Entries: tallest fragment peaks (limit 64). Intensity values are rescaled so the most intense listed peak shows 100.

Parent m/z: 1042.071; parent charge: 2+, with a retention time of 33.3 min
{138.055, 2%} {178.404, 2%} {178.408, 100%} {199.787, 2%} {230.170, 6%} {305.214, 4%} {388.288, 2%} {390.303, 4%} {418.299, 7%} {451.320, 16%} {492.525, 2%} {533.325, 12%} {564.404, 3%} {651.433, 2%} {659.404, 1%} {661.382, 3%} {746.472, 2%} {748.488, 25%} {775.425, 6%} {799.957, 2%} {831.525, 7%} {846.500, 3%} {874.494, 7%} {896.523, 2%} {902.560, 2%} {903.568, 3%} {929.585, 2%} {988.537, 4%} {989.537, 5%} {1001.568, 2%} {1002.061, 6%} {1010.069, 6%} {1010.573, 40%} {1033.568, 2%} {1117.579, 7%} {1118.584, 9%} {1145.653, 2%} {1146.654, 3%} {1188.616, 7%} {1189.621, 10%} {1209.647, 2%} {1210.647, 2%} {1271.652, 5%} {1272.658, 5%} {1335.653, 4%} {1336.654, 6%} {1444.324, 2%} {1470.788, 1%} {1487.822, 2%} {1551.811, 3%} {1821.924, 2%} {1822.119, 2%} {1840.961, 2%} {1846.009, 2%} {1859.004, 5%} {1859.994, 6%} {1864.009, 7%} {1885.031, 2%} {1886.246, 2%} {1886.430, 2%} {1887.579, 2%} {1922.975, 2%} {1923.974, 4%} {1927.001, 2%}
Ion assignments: {"748.488": "y4", "451.320": "y1", "533.325": "b2", "1189.621": "b8 isotope", "1118.584": "b7 isotope", "1117.579": "b7", "874.494": "b5", "1188.616": "b8", "418.299": "b1", "831.525": "y5-CH4SO", "1010.069": "precursor-CH4SO++", "1336.654": "b9 isotope", "775.425": "b4", "1272.658": "b9-CH4SO isotope", "1271.652": "b9-CH4SO", "1335.653": "b9", "390.303": "a1", "305.214": "tag ion", "988.537": "b6", "564.404": "y2", "1146.654": "y8-CH4SO isotope", "846.500": "a5", "661.382": "b3", "1210.647": "y8 isotope", "902.560": "y6-CH4SO", "1145.653": "y8-CH4SO", "651.433": "y3", "1209.647": "y8"}
Best match: (+304.21)-LDQNVNEAM(+15.99)PSLK(+304.21)
Conf.: almost certain
Modifications: a TMTpro tag on the N-terminus, oxidation on M9 and a TMTpro tag on K13
Molecular formula: C77[13C]14H153N19[15N]4O29S
Matched intensity: 43%
Cleavages seen: 12 of 12
From protein: Keratinocyte-associated transmembrane protein 2 (KCT2, Q8NC54)
Neutral mass: 2082.127 Da
Order taken from the database: none

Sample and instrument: The biological source of the sample is Homo sapiens. The sample: strain: HCT116; material: cell lysate; extract: soluble fraction after 48-58 °C heat gradient; multiplexed treatments: water control, O-acetyl-ADP-ribose, ADP-ribose, nicotinamide, NAD, AMP (1 mM each). Proteolysis: trypsin. Acquired on Orbitrap Fusion Lumos with HCD.